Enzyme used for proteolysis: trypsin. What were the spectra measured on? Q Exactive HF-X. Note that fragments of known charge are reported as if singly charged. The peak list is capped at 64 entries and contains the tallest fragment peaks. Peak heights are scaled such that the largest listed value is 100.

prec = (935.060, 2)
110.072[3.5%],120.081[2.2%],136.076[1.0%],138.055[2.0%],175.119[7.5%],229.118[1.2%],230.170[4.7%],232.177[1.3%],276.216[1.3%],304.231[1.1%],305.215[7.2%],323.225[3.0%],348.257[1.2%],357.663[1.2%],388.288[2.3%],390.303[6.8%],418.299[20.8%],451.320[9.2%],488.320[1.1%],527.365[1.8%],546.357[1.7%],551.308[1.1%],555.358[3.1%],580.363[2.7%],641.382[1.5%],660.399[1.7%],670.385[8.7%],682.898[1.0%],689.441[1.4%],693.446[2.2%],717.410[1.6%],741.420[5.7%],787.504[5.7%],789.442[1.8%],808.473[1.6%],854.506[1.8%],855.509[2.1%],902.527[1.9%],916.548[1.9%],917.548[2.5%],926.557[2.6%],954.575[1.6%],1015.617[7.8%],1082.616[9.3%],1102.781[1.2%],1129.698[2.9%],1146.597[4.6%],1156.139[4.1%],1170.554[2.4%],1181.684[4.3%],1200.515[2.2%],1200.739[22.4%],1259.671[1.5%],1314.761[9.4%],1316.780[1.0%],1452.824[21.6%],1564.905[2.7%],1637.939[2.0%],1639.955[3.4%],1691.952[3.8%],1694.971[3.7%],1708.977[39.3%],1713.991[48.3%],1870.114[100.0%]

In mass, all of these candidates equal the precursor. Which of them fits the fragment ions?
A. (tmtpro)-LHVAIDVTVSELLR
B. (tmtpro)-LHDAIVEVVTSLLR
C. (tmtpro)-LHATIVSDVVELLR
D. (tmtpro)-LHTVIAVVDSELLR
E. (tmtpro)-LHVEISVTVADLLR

(tmtpro)-LHDAIVEVVTSLLR, candidate B.

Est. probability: 0.99
Peak identities: 110.072 imm. H | 175.119 y1 | 305.215 cleaved tag | 390.303 a1 | 418.299 b1 | 488.320 y4 | 527.365 a2 | 555.358 b2 | 670.385 b3 | 717.410 y13-18^2 | 741.420 b4 | 787.504 y7 | 854.506 b5 | 916.548 y8 | 1015.617 y9 | 1082.616 b7 | 1181.684 b8 | 1314.761 y12